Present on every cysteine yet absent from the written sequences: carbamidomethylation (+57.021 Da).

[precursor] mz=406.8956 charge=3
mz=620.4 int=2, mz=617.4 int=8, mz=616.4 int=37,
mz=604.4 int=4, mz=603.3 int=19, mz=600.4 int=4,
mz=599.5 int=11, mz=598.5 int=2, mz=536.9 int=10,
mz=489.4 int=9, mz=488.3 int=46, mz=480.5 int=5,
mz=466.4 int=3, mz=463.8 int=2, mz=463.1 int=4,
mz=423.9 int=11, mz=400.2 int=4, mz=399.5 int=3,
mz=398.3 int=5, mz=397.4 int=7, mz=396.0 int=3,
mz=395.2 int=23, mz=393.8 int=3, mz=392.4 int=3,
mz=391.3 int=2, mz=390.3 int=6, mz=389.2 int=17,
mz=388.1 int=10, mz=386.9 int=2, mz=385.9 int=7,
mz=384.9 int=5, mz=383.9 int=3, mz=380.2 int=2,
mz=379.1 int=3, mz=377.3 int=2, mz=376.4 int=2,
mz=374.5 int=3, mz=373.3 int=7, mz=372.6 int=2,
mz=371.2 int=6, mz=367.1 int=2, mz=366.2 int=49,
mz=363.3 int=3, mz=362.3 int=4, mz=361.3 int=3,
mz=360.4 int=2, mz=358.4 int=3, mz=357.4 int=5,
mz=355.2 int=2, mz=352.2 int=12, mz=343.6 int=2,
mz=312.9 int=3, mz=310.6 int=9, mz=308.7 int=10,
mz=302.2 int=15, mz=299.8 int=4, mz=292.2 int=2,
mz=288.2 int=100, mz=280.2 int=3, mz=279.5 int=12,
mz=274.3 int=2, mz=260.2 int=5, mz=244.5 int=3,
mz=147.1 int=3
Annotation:
| m/z | ion |
|---|---|
| 147.1 | y1 |
| 260.2 | y2 |
| 373.3 | y3 |
| 488.3 | y4 |
| 616.4 | y5 |
| 308.7 | y5^2 |
| 603.3 | b5 |
| 302.2 | b5^2 |
| 366.2 | b6^2 |
| 423.9 | b7^2 |
| 599.5 | y5-17 |
| 536.9 | b9^2 or y9-18^2 |
| 489.4 | y4 M+1 |
| 600.4 | y5-17 M+1 |
| 604.4 | b5 M+1 |
| 617.4 | y5 M+1 |
Candidates:
- KYET(-h2o)VQDILK: 55%
- KYE(-h2o)TVQDILK: 30%
Positional isomers that this scan does not fully resolve.
Source protein: DNA topoisomerase 2-beta (TOP2B, Q02880); Residues: 1032-1041; Organism: Homo sapiens; Measured neutral mass: 1217.665 Da

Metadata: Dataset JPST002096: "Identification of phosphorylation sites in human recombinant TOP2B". Species of origin: Homo sapiens. The study asks how ERK1 and ERK2 regulate TOP2B during immediate early gene transcription. Recombinant deubiquitinated human TOP2B purified from HEK293 cells was phosphorylated in vitro by ERK1 or ERK2 forms, or given kinase storage buffer only, and the TOP2B gel band was analysed to map phosphorylation sites. The protease here was trypsin. Ion dissociation was performed by CID. The fragment scans are low resolution (about ±0.5 m/z).